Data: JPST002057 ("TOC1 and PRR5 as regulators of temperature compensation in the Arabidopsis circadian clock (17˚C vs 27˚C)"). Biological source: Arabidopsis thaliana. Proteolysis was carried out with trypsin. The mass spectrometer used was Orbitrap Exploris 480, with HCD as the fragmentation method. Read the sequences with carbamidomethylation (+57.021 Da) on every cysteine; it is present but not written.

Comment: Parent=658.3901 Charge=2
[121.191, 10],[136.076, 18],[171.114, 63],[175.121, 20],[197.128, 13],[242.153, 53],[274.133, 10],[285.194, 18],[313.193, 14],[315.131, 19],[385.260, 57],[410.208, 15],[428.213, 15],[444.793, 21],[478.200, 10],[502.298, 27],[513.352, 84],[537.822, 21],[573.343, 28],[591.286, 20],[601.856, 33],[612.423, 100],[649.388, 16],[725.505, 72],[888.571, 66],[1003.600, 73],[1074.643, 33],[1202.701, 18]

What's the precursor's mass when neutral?
1314.766 Da = 2 × (m/z − 1.00728).

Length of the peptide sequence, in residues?
Number of residues: 12.

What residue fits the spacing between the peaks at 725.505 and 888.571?
Difference 163.066, in line with tyrosine (Y) (residue mass 163.063).

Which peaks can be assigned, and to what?
175.121 → y1
385.260 → y3
513.352 → y4
612.423 → y5
725.505 → y6
888.571 → y7
444.793 → y7++
1003.600 → y8
502.298 → y8++
1074.643 → y9
537.822 → y9++
573.343 → y10++
1202.701 → y11
601.856 → y11++
171.114 → b2
242.153 → b3
313.193 → b4
428.213 → b5
591.286 → b6
410.208 → b5-H2O
285.194 → a4
649.388 → p-H2O++
315.131 → internal GAAD
136.076 → immonium Y

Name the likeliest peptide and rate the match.
LGAADYLVKPLR (secure, 99%)

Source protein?
Two-component response regulator-like APRR1 (APRR1, Q9LKL2), residues 115 to 126; the same sequence is also encoded elsewhere (other genes: 1).

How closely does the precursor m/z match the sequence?
Calculated m/z: 658.3903; error: -0.2 ppm.

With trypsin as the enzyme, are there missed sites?
There are none.

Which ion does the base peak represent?
m/z 612.423 is assigned as y5, that is, the last 5 residues (VKPLR), charge 1+.